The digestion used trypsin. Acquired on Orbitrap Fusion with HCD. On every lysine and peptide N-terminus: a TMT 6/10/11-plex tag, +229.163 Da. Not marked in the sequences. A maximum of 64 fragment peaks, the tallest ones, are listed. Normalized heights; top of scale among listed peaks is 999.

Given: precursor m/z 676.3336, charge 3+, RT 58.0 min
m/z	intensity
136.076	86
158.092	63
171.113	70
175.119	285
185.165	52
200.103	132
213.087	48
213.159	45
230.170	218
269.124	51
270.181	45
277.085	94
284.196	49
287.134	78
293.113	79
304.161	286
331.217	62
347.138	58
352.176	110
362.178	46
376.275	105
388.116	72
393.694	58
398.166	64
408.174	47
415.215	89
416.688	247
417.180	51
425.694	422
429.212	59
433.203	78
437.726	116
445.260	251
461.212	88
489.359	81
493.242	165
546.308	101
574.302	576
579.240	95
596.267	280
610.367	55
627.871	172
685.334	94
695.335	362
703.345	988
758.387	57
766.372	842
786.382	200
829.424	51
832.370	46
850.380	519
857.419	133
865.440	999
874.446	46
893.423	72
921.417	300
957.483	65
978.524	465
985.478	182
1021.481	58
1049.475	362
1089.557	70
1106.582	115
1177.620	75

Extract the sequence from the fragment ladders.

The precursor, m/z 676.3336 with charge state 3+, has neutral mass 2025.979 Da.

y series read C-terminus first; origin at water plus a proton (19.018):
y1 175.119: +156.101 = R
y2 304.161: +129.042 = E
y3 433.203: +129.042 = E
y4 596.267: +163.064 = Y
y5 695.335: +99.068 = V
y6 766.372: +71.037 = A
y7 865.440: +99.068 = V
y8 978.524: +113.084 = L/I
y9 1106.582: +128.058 = Q
y10 1177.620: +71.038 = A
Gap between the last y ion and the whole peptide (MH+): 849.37 = an unassigned stretch

Beginning at a proton (1.007), read the b ions from the N-terminus:
b1 331.217: +330.210 = T with the terminal +229.16
b2 445.260: +114.043 = N
b3 574.302: +129.042 = E
b4 703.345: +129.043 = E
b5 850.380: +147.035 = M(+15.99)
b6 921.417: +71.037 = A
b7 1049.475: +128.058 = Q

TNEEM(ox)AQIVAVYEER matches; calculated mass 2025.988 Da. Note that the steps do not separate L from I.

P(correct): 99%
Identified fragments:
y7	865.440
b4	703.345
y6	766.372
b3	574.302
b5	850.380
y8	978.524
y5	695.335
b7	1049.475
b6	921.417
y2	304.161
y1	175.119
y4	596.267
b2	445.260
intact tag	230.170
b5-CH4SO	786.382
b7-CH4SO	985.478
b6-CH4SO	857.419
int. AQ	200.103
y9	1106.582
a3	546.308
y4-NH3	579.240
b4-H2O	685.334
int. EM(ox)	277.085
immonium Y	136.076
int. YE	293.113
y2-NH3	287.134
y3	433.203
y10	1177.620
a6	893.423
int. VA	171.113
y9-NH3	1089.557
y1-NH3	158.092
b1	331.217
int. M(ox)AQ	347.138
a7	1021.481
int. IV-CO	185.165
int. IVA	284.196
b5-H2O	832.370
int. IV	213.159
int. VAV	270.181